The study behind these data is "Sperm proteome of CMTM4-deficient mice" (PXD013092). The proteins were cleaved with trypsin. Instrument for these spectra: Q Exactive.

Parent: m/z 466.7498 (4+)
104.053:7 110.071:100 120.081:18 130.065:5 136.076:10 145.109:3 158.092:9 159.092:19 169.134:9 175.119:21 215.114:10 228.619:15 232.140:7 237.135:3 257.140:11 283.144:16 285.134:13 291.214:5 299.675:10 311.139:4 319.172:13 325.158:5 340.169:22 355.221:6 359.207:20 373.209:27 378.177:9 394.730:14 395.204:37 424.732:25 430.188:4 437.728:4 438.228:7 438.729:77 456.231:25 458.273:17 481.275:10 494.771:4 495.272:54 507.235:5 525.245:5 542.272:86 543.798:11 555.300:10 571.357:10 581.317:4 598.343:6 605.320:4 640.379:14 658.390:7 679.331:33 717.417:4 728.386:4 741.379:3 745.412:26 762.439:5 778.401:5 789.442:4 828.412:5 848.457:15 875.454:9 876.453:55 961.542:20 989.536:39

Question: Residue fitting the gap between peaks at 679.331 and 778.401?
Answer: The two peaks differ by 99.070; this matches valine (V), residue mass 99.068.

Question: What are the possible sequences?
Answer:
#1 (itraq4)-ARPEFMLPVHFYGR, near certain, 99%

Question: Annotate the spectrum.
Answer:
- 110.071: immonium H
- 542.272: y4
- 438.729: b6++
- 876.453: b6
- 495.272: b7++
- 989.536: b7
- 395.204: y3
- 679.331: y5
- 373.209: b5++
- 745.412: b5
- 340.169: y5++
- 175.119: y1
- 961.542: a7
- 120.081: immonium F
- 283.144: int(FY-CO)
- 848.457: a6
- 285.134: int(HF)
- 257.140: int(HF-CO)
- 543.798: b8++
- 136.076: immonium Y
- 299.675: b4++
- 215.114: y2-NH3
- 875.454: y7
- 158.092: y1-NH3
- 378.177: y3-NH3
- 232.140: y2
- 104.053: immonium M
- 438.228: y7++
- 598.343: b4
- 355.221: b2-NH3
- 778.401: y6
- 525.245: y4-NH3
- 311.139: int(FY)
- 581.317: b4-NH3
- 494.771: y8++
- 717.417: a5
- 728.386: b5-NH3
- 145.109: whole tag
- 237.135: int(VH)

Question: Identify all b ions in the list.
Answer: b4, b5, b6, b7 and b8.

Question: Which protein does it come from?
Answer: Glycogen phosphorylase, liver form (Pygl, Q9ET01), residues 193 to 206.

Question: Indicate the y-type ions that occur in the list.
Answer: y1, y2, y3, y4, y5, y6, y7 and y8.

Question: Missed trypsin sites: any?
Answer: There are none.